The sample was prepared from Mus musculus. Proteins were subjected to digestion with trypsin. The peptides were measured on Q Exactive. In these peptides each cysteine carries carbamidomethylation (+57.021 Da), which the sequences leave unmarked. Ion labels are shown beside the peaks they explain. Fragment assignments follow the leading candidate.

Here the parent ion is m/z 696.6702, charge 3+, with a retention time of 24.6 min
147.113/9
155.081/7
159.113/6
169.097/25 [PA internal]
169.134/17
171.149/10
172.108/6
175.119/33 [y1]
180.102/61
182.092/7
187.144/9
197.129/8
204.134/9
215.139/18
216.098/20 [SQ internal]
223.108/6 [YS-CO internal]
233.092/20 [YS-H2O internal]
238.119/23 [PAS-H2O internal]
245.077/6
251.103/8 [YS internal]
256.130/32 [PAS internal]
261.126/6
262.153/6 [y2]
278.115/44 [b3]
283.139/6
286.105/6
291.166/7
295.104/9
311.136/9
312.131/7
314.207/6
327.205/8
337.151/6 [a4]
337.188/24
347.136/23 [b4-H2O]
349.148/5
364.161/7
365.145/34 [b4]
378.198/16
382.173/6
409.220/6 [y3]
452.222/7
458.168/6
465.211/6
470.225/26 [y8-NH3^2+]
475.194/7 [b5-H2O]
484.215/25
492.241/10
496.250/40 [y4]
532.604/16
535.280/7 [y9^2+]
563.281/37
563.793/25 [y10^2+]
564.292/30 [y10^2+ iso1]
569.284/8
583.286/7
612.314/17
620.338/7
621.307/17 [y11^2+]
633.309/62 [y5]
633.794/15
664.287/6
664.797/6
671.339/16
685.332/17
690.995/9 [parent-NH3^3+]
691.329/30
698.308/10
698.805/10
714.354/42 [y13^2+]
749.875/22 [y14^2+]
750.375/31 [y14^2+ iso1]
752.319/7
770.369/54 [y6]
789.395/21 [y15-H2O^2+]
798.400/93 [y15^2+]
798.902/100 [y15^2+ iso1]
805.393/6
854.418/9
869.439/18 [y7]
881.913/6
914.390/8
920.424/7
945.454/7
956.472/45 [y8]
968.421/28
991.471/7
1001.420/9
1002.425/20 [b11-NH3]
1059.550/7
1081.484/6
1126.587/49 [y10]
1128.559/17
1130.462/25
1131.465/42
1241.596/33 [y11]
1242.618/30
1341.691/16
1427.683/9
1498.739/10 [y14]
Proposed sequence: GGYSQPASVDGLSVHHSFSR
P(correct): 99%
Calculated mass: 2086.9821 Da
Share of listed intensity explained: 57%
Bonds covered: 16 of 19
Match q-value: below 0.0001
Organism: Mus musculus
Measured neutral mass: 2086.989 Da